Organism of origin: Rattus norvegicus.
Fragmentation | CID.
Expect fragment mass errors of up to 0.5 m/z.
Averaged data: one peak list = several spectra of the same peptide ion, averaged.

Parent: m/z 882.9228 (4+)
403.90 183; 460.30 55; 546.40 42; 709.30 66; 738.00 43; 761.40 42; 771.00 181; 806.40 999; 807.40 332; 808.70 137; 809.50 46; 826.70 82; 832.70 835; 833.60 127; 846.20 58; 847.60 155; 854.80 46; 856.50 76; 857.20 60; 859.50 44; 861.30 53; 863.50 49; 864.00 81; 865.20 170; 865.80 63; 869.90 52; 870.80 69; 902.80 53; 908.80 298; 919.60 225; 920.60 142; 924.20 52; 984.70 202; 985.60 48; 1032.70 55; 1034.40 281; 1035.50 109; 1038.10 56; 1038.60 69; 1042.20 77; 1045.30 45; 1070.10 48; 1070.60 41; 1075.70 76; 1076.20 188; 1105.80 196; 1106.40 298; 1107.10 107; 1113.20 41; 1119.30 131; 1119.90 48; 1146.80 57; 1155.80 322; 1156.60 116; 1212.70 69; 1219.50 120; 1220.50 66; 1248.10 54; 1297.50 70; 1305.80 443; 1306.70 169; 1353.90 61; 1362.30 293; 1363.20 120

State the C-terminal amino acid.
Arginine, written R.

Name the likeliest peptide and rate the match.
#1 EFWEKEVEEIDKYLEDQVNADLPYEIER, probability 0.99

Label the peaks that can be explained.
403.90: y6^2, 460.30: y7^2, 546.40: y4, 709.30: y5, 771.00: b18^3, 806.40: y6, 807.40: y6 13C, 832.70: b20^3, 846.20: y14^2, 863.50: b13^2, 908.80: b22^3, 919.60: y7, 920.60: y7 13C, 984.70: b15^2, 1034.40: y8, 1035.50: y8 13C, 1042.20: b16^2, 1076.20: b26^3, 1106.40: b17^2, 1155.80: b18^2, 1212.70: b19^2, 1219.50: y10, 1220.50: y10 13C, 1248.10: b20^2, 1305.80: b21^2, 1362.30: b22^2

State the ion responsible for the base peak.
The peak at m/z 806.40 belongs to y6, i.e. the last 6 residues (PYEIER), charge 1+.

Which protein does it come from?
Phosphoenolpyruvate carboxykinase, cytosolic [GTP] (Pck1, P07379), residues 583 to 610.

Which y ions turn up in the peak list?
y4, y5, y6, y7, y8, y10 and y14.